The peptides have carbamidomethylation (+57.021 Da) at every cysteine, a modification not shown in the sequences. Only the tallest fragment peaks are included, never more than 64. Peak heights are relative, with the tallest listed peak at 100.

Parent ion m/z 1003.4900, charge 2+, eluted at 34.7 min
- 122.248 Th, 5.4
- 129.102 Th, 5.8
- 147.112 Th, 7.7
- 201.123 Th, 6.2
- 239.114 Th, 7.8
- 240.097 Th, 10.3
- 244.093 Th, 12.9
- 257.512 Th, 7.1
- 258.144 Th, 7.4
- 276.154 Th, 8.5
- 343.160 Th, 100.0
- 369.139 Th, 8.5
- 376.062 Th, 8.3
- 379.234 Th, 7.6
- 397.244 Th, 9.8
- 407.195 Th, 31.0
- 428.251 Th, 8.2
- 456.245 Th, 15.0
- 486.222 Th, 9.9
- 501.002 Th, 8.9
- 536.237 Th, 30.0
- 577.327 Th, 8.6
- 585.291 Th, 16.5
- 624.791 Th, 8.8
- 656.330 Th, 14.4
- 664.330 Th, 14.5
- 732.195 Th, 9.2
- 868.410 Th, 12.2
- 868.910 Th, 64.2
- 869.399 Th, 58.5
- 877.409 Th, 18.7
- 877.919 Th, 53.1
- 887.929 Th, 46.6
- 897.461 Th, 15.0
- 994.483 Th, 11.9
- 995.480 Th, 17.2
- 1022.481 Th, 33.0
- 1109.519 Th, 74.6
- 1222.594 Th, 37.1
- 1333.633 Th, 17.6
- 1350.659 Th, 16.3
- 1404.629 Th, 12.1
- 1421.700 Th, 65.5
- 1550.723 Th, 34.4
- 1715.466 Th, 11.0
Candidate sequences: {"VDQLQ[Deamidated]AQLSTQEKEMEK": 0.99}
Formula: C83H140N22O33S
Theoretical neutral mass: 2004.9674 Da
Share of listed intensity explained: 64%
Cleavages seen: 12 of 16
From protein: Calcium-binding and coiled-coil domain-containing protein 2 (CALCOCO2, Q13137)
Neutral mass: 2004.965 Da
Peak assignments: 129.102 is y1-H2O, 147.112 is y1, 201.123 is internal LS, 244.093 is internal DQ, 258.144 is y2-H2O, 276.154 is y2, 343.160 is b3, 407.195 is y3, 428.251 is a4, 456.245 is b4, 536.237 is y4, 585.291 is b5, 656.330 is b6, 664.330 is y5, 887.929 is y15-NH3^2, 897.461 is b8, 994.483 is precursor-H2O^2, 1022.481 is y8, 1109.519 is y9, 1222.594 is y10, 1333.633 is y11-NH3, 1350.659 is y11, 1421.700 is y12, 1550.723 is y13

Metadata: The sample analysed here came from Homo sapiens. Proteolysis was carried out with trypsin. Tandem mass spectra were obtained by HCD.